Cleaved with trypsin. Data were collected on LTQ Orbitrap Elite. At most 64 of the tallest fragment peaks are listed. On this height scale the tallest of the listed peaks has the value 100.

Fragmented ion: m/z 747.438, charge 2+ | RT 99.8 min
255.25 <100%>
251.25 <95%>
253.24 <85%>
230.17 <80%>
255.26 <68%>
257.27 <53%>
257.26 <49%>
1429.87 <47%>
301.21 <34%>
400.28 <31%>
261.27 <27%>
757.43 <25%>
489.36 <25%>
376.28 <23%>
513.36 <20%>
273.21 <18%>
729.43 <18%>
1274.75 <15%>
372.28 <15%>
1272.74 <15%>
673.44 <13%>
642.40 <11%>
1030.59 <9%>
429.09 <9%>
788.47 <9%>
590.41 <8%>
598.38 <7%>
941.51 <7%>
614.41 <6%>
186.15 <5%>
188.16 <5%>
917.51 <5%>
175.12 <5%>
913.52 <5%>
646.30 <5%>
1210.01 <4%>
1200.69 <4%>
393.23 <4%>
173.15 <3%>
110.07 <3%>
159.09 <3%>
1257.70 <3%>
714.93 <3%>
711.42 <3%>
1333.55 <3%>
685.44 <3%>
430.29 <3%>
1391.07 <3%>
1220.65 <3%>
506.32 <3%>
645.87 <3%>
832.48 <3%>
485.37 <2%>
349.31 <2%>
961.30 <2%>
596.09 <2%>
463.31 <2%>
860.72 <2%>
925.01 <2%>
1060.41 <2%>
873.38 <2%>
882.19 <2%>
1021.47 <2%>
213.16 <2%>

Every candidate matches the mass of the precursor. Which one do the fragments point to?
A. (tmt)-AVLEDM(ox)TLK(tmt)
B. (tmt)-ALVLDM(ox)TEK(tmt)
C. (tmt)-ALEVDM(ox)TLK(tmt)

(tmt)-AVLEDM(ox)TLK(tmt), candidate A. For the b and y ions, the match counts are 8 for A, 3 for B and 6 for C.

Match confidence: very high
Annotated peaks:
  230.17 tag ion
  301.21 b1
  400.28 b2
  757.43 b5
  489.36 y2
  376.28 y1
  513.36 b3
  273.21 a1
  729.43 a5
  372.28 a2
  673.44 y4-64
  642.40 b4
  788.47 y5-64
  590.41 y3
  614.41 a4
  917.51 y6-64
  485.37 a3